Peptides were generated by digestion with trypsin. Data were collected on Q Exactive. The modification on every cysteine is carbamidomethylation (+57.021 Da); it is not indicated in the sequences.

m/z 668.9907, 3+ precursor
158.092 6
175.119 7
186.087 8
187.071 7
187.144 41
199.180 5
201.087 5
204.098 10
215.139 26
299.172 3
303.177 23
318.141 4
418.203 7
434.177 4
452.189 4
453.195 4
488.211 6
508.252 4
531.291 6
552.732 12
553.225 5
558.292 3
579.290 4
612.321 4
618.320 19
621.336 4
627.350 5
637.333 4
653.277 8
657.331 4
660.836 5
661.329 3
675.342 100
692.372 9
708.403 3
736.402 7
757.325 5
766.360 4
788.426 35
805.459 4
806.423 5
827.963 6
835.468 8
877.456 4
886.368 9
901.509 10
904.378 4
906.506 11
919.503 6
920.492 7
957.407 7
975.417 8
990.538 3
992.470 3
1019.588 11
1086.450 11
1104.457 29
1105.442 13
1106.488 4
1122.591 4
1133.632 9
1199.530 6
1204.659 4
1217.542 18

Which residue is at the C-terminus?
Residue: arginine (R).

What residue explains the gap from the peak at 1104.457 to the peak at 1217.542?
The residue mass of leucine or isoleucine (L/I) is 113.084, which matches the gap of 113.085.

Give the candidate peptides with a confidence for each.
EQGHPPEEAELIGSLDGAR
Est. probability: 0.99

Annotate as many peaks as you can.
{"y1": 175.12, "y3": 303.18, "y4": 418.20, "y5": 531.29, "y6": 618.32, "y7": 675.34, "y8": 788.43, "y9": 901.51, "b4": 452.19, "b8": 904.38, "b9": 975.42, "b9++": 488.21, "b10": 1104.46, "b10++": 552.73, "b11": 1217.54, "y1-NH3": 158.09, "y7-H2O": 657.33, "b4-H2O": 434.18, "b7-H2O": 757.33, "b8-H2O": 886.37, "b9-H2O": 957.41, "b10-H2O": 1086.45, "b11-H2O": 1199.53, "internal QG": 186.09, "internal EA": 201.09, "internal PPEE": 453.20, "internal PPEEAE": 653.28}

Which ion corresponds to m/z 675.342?
At m/z 675.342: y7, corresponding to the last 7 residues (GSLDGAR), charge 1+.

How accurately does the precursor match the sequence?
The calculated m/z is 668.9922, so the error is -2.3 ppm.

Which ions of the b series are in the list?
b4, b8, b9, b10 and b11.